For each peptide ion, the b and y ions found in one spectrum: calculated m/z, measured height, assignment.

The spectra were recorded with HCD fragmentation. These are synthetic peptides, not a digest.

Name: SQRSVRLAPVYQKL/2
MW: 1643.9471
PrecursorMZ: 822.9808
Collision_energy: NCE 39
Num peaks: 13
216.098 36 b2
260.197 100 y2
372.199 26 b3
388.255 12 y3
449.764 13 b8^2
498.291 21 b9^2
547.825 28 b10^2
629.357 13 b11^2
693.386 20 b12^2
714.401 15 b6
757.434 83 b13^2
1257.706 15 b11
1273.763 22 y11

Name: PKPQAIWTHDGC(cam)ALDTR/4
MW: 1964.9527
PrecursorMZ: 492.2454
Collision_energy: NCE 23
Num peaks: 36
175.119 5 y1
226.155 10 b2
252.642 9 y4^2
261.655 3 b5^2
276.167 100 y2
318.197 8 b6^2
353.863 5 b9^3
368.176 2 y6^2
391.194 61 y3
392.205 19 b10^3
411.212 10 b11^3
444.531 8 y11^3
464.556 26 b12^3
482.226 6 y12^3
488.235 35 b13^3
504.278 27 y4
522.303 10 b5
522.730 11 y9^2
530.290 5 b9^2
564.272 40 b15^3
573.254 18 y10^2
575.315 18 y5
580.942 15 y15^3
587.804 4 b10^2
616.315 9 b11^2
635.388 8 b6
666.294 94 y11^2
696.330 29 b12^2
722.836 12 y12^2
731.848 81 b13^2
735.345 4 y6
758.354 6 y13^2
788.390 5 b14^2
792.367 5 y7
907.394 5 y8
922.515 2 b8

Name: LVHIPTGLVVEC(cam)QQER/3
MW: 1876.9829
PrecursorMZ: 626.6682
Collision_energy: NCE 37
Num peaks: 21
175.119 26 y1
213.160 9 b2
304.162 11 y2
350.219 100 b3
359.716 2 b7^2
360.658 4 y5^2
416.258 5 b8^2
432.220 14 y3
463.303 58 b4
465.792 1 b9^2
560.279 20 y4
661.403 1 b6
718.425 37 b7
720.309 60 y5
831.509 43 b8
849.352 78 y6
930.577 17 b9
948.420 57 y7
1029.646 1 b10
1047.489 9 y8
1318.642 1 y11

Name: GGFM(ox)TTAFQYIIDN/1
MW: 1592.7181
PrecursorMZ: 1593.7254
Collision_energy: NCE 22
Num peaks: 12
611.249 7 b6
637.319 6 y5
682.286 21 b7
765.378 44 y6
829.355 40 b8
912.446 34 y7
957.413 69 b9
983.483 20 y8
1120.477 85 b10
1233.561 100 b11
1346.645 49 b12
1461.672 17 b13

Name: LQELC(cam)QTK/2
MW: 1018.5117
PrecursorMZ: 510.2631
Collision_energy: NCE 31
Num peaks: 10
147.113 22 y1
242.150 44 b2
248.160 5 y2
371.193 12 b3
376.219 8 y3
453.721 10 y7^2
536.250 26 y4
649.334 26 y5
778.376 100 y6
906.435 15 y7

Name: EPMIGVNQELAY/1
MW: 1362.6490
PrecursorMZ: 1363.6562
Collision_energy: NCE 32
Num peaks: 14
182.081 5 y1
227.103 15 b2
253.118 10 y2
358.143 39 b3
366.202 2 y3
471.227 41 b4
528.249 100 b5
623.304 15 y5
627.317 47 b6
741.360 26 b7
869.419 34 b8
998.461 23 b9
1111.545 10 b10
1182.582 3 b11

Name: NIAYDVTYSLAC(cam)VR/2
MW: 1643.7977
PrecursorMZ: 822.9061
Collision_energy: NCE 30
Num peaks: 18
175.119 11 y1
228.134 100 b2
274.187 4 y2
299.171 66 b3
434.218 14 y3
462.235 5 b4
505.255 20 y4
577.262 9 b5
618.339 14 y5
676.330 6 b6
705.371 40 y6
777.378 3 b7
868.435 48 y7
969.482 90 y8
1068.551 39 y9
1183.578 62 y10
1346.641 65 y11
1417.678 68 y12